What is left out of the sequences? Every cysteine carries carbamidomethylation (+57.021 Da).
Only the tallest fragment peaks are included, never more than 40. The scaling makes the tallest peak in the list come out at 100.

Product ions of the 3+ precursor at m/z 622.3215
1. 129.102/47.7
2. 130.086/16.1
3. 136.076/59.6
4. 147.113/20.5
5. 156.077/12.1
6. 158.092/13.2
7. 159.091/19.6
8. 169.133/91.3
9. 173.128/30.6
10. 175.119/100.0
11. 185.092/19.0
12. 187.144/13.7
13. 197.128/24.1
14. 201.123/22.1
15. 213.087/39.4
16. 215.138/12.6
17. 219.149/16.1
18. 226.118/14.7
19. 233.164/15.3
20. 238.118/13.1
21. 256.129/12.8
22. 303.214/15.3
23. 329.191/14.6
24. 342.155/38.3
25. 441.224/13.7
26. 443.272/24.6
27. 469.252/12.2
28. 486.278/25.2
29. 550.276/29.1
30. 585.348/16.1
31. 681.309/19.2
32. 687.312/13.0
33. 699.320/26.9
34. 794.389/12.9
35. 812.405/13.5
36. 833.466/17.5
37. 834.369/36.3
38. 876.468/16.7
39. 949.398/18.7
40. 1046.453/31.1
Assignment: FGHVGNSILSGFVGM[Oxidation]K[Carbamyl]R (doubtful, 35%)
Peak identities: 175.119 = y1, 550.276 = y4, 342.155 = b3, 441.224 = b4, 699.320 = b7, 812.405 = b8, 158.092 = y1-NH3, 329.191 = y2-NH3, 486.278 = y4-CH4SO, 585.348 = y5-CH4SO, 876.468 = y8-CH4SO, 681.309 = b7-H2O, 794.389 = b8-H2O

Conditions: Protease used: trypsin. Fragmentation was done with HCD.